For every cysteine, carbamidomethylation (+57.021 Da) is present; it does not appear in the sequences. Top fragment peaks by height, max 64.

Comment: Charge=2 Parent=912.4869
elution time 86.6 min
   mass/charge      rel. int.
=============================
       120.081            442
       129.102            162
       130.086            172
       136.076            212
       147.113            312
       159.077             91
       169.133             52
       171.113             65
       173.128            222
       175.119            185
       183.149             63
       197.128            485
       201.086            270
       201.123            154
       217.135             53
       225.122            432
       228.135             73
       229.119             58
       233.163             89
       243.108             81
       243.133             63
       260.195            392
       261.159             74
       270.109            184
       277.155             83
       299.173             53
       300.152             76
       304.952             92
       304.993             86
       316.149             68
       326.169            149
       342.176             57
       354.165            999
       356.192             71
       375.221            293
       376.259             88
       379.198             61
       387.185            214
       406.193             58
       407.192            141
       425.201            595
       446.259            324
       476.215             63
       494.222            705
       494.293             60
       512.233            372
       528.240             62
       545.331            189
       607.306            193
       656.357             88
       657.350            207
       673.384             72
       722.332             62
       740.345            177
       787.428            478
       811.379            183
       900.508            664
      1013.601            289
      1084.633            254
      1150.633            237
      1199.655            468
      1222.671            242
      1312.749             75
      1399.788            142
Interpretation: (pyro)-QLEASLDALLNQVADLK
Certainty: 99%
Alternatives: none close
PTMs: cyclisation to pyroglutamate on the N-terminus
Share of listed intensity explained: 79%
Cleavages seen: 15 of 16
Protein: Mediator of RNA polymerase II transcription subunit 8 (Med8, Q9D7W5)
Taxon: Mus musculus
Residues the ladder does not order: Q1-L2
Assignments: y1-H2O at 129.102, y1-NH3 at 130.086, y1 at 147.113, int AS at 159.077, int VA at 171.113, int SL-CO at 173.128, a2 at 197.128, int EA at 201.086, int SL at 201.123, b2 at 225.122, int LN at 228.135, int LD at 229.119, int NQ at 243.108, int LE at 243.133, y2 at 260.195, int LDA at 300.152, int SLD at 316.149, a3 at 326.169, int NQV at 342.176, b3 at 354.165, int LNQ at 356.192, y3 at 375.221, int ASLD at 387.185, b4-H2O at 407.192, b4 at 425.201, y4 at 446.259, b5-H2O at 494.222, b5 at 512.233, y5 at 545.331, b6-H2O at 607.306, y6-NH3 at 656.357, y6 at 673.384, b7-H2O at 722.332, b7 at 740.345, y7 at 787.428, b8 at 811.379, y8 at 900.508, y9 at 1013.601, y10 at 1084.633, y11 at 1199.655, y12 at 1312.749, y13 at 1399.788

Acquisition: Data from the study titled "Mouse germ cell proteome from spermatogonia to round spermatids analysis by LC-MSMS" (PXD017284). Source species: Mus musculus. Sample conditions: material: male germ cells; fraction: fraction 4. Protease used: trypsin. Fragment spectra were generated by HCD and measured on Q Exactive HF.